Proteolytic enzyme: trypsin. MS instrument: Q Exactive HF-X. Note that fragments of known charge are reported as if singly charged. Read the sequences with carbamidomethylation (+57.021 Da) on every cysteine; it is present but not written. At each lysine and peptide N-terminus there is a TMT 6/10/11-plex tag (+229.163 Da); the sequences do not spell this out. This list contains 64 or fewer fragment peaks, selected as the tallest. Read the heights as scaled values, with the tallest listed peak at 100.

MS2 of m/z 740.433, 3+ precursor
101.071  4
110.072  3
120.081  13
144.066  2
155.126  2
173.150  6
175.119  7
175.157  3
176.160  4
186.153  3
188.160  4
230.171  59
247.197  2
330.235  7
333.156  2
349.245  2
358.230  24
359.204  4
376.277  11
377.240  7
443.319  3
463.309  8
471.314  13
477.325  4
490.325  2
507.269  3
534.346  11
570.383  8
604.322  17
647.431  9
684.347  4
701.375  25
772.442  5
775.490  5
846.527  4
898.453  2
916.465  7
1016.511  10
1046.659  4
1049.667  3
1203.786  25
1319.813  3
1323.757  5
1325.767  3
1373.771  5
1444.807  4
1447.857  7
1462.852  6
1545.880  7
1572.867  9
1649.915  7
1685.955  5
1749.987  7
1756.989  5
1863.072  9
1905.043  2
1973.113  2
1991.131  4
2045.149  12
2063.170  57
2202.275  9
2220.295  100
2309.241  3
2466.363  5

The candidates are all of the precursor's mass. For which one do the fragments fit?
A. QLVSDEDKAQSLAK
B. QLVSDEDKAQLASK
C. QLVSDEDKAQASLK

B (QLVSDEDKAQLASK). Ion types: b and y; matched: 15 for A, 19 for B and 15 for C.

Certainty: 99%
Fragment matches:
ion	m/z
imm Q	101.071
whole tag	230.171
a1	330.235
b1	358.230
y1	376.277
a2	443.319
y2	463.309
b2	471.314
y3	534.346
b3	570.383
y4	647.431
b5	772.442
y5	775.490
y6	846.527
b7	1016.511
y7	1203.786
b8	1373.771
b9	1444.807
y9	1447.857
b10	1572.867
y11	1649.915
b11	1685.955
b12	1756.989